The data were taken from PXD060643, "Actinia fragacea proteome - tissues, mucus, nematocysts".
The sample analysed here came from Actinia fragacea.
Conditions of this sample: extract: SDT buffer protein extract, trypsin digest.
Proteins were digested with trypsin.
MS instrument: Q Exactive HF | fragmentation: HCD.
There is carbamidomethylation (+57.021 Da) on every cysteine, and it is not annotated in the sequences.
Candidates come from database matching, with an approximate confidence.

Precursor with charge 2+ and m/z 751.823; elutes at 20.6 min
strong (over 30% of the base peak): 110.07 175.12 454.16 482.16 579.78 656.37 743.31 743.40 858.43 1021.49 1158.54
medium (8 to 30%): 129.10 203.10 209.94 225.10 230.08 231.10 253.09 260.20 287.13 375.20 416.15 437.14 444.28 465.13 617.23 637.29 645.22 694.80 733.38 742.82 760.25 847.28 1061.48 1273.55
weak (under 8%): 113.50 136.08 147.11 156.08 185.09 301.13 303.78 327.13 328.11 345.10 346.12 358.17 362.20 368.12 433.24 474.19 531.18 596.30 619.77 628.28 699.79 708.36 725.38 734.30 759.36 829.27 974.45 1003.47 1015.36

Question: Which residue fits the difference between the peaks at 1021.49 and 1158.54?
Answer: A gap of 137.05 fits histidine (H), residue mass 137.06.

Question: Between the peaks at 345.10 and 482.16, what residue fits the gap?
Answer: The observed gap, 137.06, agrees with the residue mass of histidine (H), 137.06.

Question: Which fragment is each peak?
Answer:
y1: 175.12
y3: 375.20
y6: 656.37
y7: 743.40
y8: 858.43
y9: 1021.49
y10: 1158.54
y10(2+): 579.78
y11(2+): 637.29
y12(2+): 694.80
b2: 230.08
b3: 345.10
b4: 482.16
b5: 645.22
b6: 760.25
b7: 847.28
b9: 1015.36
y2-17: 287.13
y3-17: 358.17
y7-18: 725.38
y9-18: 1003.47
y11-18(2+): 628.28
b4-17: 465.13
b7-18: 829.27
a4: 454.16
a5: 617.23
p-18(2+): 742.82
p-17(2+): 743.31
internal SP: 185.09
internal DH-28: 225.10
internal DH: 253.09
internal HY: 301.13
internal DDH: 368.12
internal DHY: 416.15
internal DDHY: 531.18
H immonium: 110.07
Y immonium: 136.08

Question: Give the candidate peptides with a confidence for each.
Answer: NDDHYDSPAIAER
Assignment confidence: very high, 99%
Lower-ranked matches: -

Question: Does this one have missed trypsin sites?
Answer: No, none.